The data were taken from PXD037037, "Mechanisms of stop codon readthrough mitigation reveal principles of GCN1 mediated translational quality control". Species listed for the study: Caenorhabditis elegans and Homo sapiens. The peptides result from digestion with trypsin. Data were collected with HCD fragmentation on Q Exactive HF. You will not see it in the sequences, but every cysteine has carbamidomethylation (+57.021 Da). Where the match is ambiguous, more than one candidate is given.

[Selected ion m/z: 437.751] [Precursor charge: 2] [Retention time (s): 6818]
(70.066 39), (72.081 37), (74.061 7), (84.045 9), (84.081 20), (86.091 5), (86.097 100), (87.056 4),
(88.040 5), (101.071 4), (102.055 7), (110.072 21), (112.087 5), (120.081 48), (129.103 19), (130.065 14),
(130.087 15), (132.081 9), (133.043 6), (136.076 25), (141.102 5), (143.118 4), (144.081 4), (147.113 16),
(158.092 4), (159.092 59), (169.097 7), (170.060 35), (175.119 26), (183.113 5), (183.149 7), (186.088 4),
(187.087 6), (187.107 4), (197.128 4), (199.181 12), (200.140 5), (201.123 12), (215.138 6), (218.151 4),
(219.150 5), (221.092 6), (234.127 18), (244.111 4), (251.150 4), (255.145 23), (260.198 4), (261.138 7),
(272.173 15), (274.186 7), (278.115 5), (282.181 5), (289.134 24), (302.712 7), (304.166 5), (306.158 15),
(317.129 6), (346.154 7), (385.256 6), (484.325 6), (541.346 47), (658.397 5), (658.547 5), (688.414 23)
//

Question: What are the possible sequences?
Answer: WFGVIPR
How sure: firm, 99%

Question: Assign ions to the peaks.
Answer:
175.119	y1
272.173	y2
385.256	y3
484.325	y4
541.346	y5
688.414	y6
158.092	y1-NH3
255.145	y2-NH3
306.158	a2
304.166	FGV internal
70.066	Imm-P
72.081	Imm-V
86.097	Imm-L/I
112.087	Imm-R-NH3
120.081	Imm-F
159.092	Imm-W

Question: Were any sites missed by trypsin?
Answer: Count: 0.

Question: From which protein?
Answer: Cleft lip and palate transmembrane protein 1 homolog (CELE_R166.2, Q22003, Caenorhabditis elegans), residues 423 to 429.

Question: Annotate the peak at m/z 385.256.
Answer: The ion observed at m/z 385.256 is y3. It represents the last 3 residues (IPR), charge 1+.